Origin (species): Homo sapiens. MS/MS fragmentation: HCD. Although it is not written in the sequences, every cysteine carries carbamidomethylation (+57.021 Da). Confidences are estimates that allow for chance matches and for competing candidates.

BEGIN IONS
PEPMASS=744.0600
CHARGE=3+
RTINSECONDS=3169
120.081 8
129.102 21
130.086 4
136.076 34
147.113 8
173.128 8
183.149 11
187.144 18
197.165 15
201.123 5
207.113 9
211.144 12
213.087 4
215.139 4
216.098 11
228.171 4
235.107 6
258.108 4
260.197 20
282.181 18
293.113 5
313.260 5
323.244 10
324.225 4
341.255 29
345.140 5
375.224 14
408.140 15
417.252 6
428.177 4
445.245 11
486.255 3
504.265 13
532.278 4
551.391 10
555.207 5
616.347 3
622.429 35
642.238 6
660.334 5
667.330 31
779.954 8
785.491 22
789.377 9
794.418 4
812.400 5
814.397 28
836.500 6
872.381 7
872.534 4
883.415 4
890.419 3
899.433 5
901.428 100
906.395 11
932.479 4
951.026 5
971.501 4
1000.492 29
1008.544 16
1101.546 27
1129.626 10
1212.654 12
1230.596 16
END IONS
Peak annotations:
120.08,immonium F
129.10,y1-H2O
130.09,y1-NH3
136.08,immonium Y
147.11,y1
173.13,internal TV-CO
201.12,internal TV
207.11,internal AY-CO
211.14,b2-NH3
216.10,internal SQ
228.17,b2
235.11,internal AY
258.11,internal QE
260.20,y2
282.18,internal PLA
293.11,internal YE
313.26,a3
323.24,b3-H2O
324.23,b3-NH3
341.26,b3
345.14,internal SQE
375.22,y3
408.14,internal YED
445.25,internal PLAY
486.26,y4-H2O
504.27,y4
532.28,internal PLAYS
551.39,b5
555.21,internal FYED
622.43,b6
660.33,internal PLAYSQ
667.33,y5
785.49,b7
814.40,y6
883.42,y7-H2O
901.43,y7
1000.49,y8
1101.55,y9
1129.63,b10
1212.65,b11-H2O
1230.60,y10
Leading candidate: KVLPLAYSQETVSFYEDLK (prob. 0.99)
Mods: none
Formula: C104H160N22O32
Calculated monoisotopic mass: 2229.1569 Da
Mass error: +0.6 ppm
Intensity explained: 79%
Bond coverage: 15 of 18
Source protein: Multiple inositol polyphosphate phosphatase 1 (MINPP1, Q9UNW1)
Residues: 441-459
Observed mass: 2229.158 Da
Stretches of unproven order: K1-V2, P4-L5, S8-Q9